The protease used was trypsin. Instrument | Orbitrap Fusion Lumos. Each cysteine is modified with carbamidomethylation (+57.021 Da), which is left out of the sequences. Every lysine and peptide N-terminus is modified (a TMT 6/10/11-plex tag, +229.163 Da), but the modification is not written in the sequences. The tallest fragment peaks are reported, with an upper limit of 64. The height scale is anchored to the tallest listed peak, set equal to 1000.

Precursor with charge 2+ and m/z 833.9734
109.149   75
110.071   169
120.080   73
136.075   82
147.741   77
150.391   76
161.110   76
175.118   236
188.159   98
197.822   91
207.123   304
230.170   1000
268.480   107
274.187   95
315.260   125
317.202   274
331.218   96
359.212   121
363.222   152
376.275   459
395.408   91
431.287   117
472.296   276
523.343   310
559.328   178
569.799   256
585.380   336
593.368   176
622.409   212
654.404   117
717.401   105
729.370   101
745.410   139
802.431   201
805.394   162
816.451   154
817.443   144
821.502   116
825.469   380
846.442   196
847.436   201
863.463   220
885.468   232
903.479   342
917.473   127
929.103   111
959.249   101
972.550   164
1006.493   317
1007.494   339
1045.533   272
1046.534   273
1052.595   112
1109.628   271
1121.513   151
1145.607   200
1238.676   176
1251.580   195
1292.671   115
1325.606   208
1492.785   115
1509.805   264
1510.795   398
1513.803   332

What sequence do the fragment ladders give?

For the precursor at m/z 833.9734 in charge state 2+, the neutral mass is 1665.932 Da.

The y ladder begins at 19.018 (water plus a proton) and is read from the C-terminus:
y1 376.275: +357.257 = K(+229.16)
y2 523.343: +147.068 = F
y3 622.409: +99.066 = V
y5 821.502: +199.093 = a gap that fits A + Q (order open)
Last y -> MH+ (whole peptide): 845.44 = a stretch of undetermined residues

Stepping through the b ions from the N-terminus, beginning from a proton (1.007):
b1 317.202: +316.195 = S with the terminal +229.16
b3 559.328: +242.126 = a gap that fits E + L/I (order open)
b5 717.401: +158.073 = a gap that fits A + S, or G + T (order open)
b6 846.442: +129.041 = E
b7 917.473: +71.031 = A
b8 1045.533: +128.060 = Q
End of the b ladder to MH+ - H2O: 603.40 = a stretch of undetermined residues

What the steps support is S{242.126}{158.073}EAQVFK; they leave the rest open.

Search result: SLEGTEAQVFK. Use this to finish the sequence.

LE accounts for the 242.126 gap (calc. 242.127).
GT accounts for the 158.073 gap (calc. 158.069).
Its calculated mass is 1665.934 Da, and the precursor gives 1665.932.

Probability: 0.99
Annotated peaks: 120.080 = imm. F | 230.170 = cleaved tag | 317.202 = b1 | 376.275 = y1 | 523.343 = y2 | 559.328 = b3 | 622.409 = y3 | 717.401 = b5 | 821.502 = y5 | 825.469 = p-NH3++ | 846.442 = b6 | 917.473 = b7 | 1045.533 = b8 | 1046.534 = b8 isotope